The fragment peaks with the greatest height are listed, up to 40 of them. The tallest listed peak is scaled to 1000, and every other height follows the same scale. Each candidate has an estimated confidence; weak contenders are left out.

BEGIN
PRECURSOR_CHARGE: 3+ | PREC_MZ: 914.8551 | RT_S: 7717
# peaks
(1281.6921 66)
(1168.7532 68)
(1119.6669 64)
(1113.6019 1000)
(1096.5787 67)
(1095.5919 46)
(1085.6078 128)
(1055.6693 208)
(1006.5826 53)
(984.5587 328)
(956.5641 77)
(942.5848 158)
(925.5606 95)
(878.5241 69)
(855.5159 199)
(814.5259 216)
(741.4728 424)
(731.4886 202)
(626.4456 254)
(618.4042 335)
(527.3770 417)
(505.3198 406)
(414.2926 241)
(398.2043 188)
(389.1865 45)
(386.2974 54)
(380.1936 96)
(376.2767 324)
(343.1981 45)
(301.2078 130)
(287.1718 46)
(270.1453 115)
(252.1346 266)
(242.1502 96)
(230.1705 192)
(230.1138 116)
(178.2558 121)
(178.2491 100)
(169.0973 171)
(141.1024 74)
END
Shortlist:
1) (tmt)-AIIVDNEEPATQILQM(ox)LLEK(tmt) (99%)
Precursor mass error: +5.2 ppm; Explained intensity: 94%; Cleavages seen: 16 of 19; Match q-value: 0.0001; Protein's organism: Desulfitobacterium hafniense
Identified fragments: 141.1024 int PA-28 | 169.0973 int PA | 230.1138 int TQ | 230.1705 whole tag | 242.1502 int QI | 252.1346 int PAT-18 | 270.1453 int PAT | 301.2078 b1 | 343.1981 int TQI | 376.2767 y1 | 386.2974 a2 | 389.1865 int LQM(ox) | 398.2043 int PATQ | 414.2926 b2 | 505.3198 y2 | 527.3770 b3 | 618.4042 y3 | 626.4456 b4 | 731.4886 y4 | 741.4728 b5 | 814.5259 y5-64 | 855.5159 b6 | 878.5241 y5 | 942.5848 y6-64 | 956.5641 a7 | 984.5587 b7 | 1006.5826 y6 | 1055.6693 y7-64 | 1085.6078 a8 | 1095.5919 b8-18 | 1096.5787 b8-17 | 1113.6019 b8 | 1119.6669 y7 | 1168.7532 y8-64 | 1281.6921 b10

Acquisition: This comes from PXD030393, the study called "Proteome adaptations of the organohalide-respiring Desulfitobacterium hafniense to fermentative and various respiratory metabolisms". The sample under study is from Desulfitobacterium hafniense DCB-2. Recorded for this sample: strain: DCB-2; material: cells; extract: OFF-Gel peptide fraction; fraction: 01. The protease here was trypsin. Instrument used: Orbitrap Fusion Lumos. Fragmentation used: HCD.